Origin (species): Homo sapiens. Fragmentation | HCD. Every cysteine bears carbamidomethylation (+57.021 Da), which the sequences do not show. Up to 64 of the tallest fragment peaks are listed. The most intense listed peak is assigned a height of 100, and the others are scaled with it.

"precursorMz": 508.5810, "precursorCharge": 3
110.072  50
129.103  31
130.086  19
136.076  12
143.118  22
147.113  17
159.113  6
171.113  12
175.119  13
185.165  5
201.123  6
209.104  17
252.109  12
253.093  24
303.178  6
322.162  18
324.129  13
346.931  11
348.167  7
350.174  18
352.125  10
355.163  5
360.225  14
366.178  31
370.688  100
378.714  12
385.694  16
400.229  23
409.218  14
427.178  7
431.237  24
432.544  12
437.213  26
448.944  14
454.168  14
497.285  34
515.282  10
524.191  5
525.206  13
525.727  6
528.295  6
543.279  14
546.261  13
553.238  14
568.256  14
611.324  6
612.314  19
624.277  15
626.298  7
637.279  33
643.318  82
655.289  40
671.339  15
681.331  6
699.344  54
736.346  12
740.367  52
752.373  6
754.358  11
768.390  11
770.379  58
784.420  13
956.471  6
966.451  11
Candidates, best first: {"LDHAMSVASDHNVK": "99%"}
Modifications: none
Elemental formula: C63H102N20O22S
Calculated mass: 1522.7198 Da
Cleavages seen: 11 of 13
Source protein: PAX3- and PAX7-binding protein 1 (PAXBP1, Q9Y5B6)
Residues: 895-908
Precursor neutral mass: 1522.721 Da
Residues the ladder does not order: L1-D2, N12-V13
What each peak is: 110.072 -> Imm-H, 129.103 -> y1-H2O, 130.086 -> y1-NH3, 143.118 -> int(VA-CO), 147.113 -> y1, 171.113 -> int(VA), 201.123 -> a2, 209.104 -> int(HA), 252.109 -> int(HN), 253.093 -> int(DH), 324.129 -> int(DHA), 348.167 -> b3-H2O, 350.174 -> y6++, 360.225 -> y3, 366.178 -> b3, 385.694 -> y7++, 409.218 -> a4, 427.178 -> int(HAMS), 432.544 -> y12+++, 437.213 -> b4, 454.168 -> int(SDHN), 497.285 -> y4, 568.256 -> b5, 612.314 -> y5, 637.279 -> b6-H2O, 655.289 -> b6, 681.331 -> y6-H2O, 699.344 -> y6, 736.346 -> b7-H2O, 752.373 -> y7-H2O, 754.358 -> b7, 770.379 -> y7